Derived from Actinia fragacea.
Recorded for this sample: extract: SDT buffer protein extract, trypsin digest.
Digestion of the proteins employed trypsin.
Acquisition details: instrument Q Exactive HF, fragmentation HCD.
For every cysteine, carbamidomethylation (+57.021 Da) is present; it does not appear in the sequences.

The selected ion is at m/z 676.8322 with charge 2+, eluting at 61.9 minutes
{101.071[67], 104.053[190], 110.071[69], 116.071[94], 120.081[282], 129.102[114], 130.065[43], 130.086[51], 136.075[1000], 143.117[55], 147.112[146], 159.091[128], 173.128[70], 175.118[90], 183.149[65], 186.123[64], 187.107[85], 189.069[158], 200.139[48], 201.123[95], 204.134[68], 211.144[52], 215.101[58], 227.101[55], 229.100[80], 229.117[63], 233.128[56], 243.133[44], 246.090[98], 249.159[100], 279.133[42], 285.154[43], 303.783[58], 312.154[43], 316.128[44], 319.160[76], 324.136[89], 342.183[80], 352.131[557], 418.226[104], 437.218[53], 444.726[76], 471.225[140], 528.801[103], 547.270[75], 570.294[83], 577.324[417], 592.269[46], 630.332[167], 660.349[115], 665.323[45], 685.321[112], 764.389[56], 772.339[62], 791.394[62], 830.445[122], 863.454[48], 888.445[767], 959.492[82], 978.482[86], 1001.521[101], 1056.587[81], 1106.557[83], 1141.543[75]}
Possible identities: {"MGYLPMLEVDGK": "high"}
Elemental formula: C60H97N13O18S2; Calculated monoisotopic mass: 1351.6516 Da; Share of listed intensity explained: 61%; Backbone bonds with an ion: 10 of 11; Source protein: Uncharacterized protein LOC116290139 (LOC116290139, A0A6P8H980); Peptide ends: one end was not made by the enzyme; Order not shown by the fragments: M1-G2
Peaks accounted for:
m/z 147.11: y1
m/z 204.13: y2
m/z 319.16: y3
m/z 418.23: y4
m/z 547.27: y5
m/z 660.35: y6
m/z 791.39: y7
m/z 888.45: y8
m/z 444.73: y8(2+)
m/z 1001.52: y9
m/z 189.07: b2
m/z 352.13: b3
m/z 129.10: y1-18
m/z 130.09: y1-17
m/z 186.12: y2-18
m/z 187.11: y2-17
m/z 324.14: a3
m/z 183.15: LP-28 internal
m/z 201.12: EV-28 internal
m/z 211.14: LP internal
m/z 215.10: VD internal
m/z 229.10: PM internal
m/z 229.12: EV internal
m/z 243.13: LE internal
m/z 342.18: LPM internal
m/z 471.23: PMLE internal
m/z 570.29: PMLEV internal
m/z 685.32: PMLEVD internal
m/z 104.05: immonium M
m/z 136.08: immonium Y